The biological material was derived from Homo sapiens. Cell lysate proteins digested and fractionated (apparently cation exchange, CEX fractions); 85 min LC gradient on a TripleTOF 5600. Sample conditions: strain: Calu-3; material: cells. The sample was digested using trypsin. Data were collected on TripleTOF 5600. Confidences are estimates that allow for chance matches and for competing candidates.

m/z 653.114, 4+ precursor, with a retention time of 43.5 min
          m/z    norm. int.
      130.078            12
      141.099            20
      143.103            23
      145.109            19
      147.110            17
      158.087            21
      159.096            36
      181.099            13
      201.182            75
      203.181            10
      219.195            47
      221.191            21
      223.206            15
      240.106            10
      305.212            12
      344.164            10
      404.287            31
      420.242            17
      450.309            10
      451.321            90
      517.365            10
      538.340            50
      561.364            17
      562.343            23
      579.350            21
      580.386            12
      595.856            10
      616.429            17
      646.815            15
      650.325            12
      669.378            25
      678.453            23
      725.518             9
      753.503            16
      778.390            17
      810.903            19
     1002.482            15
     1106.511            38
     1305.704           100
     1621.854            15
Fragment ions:
y1 +K[iTRAQ8plex] 451.321
y3 +VQ 678.453
b1 +[iTRAQ8plex]-V 404.287
b2 +L 517.365
b3 +V 616.429
b4 +H 753.503
b7++ +PPQ 538.340
b8++ +D 595.856
b12++ 810.903
y2-NH3 562.343
ID: [iTRAQ8plex]-VLVHPPQDGEDEPTLVQK[iTRAQ8plex] [0.99]
Modified residues: an iTRAQ 8-plex tag on the N-terminus and an iTRAQ 8-plex tag on K18 | Elemental formula: C102[13C]14H189N29[15N]2O36 | Backbone bonds with an ion: 9 of 17 | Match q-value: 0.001 | Protein match: ATP-dependent Clp protease proteolytic subunit, mitochondrial (CLPP, Q16740) | Residues: 244-261 | Organism: Homo sapiens | Neutral mass: 2608.427 Da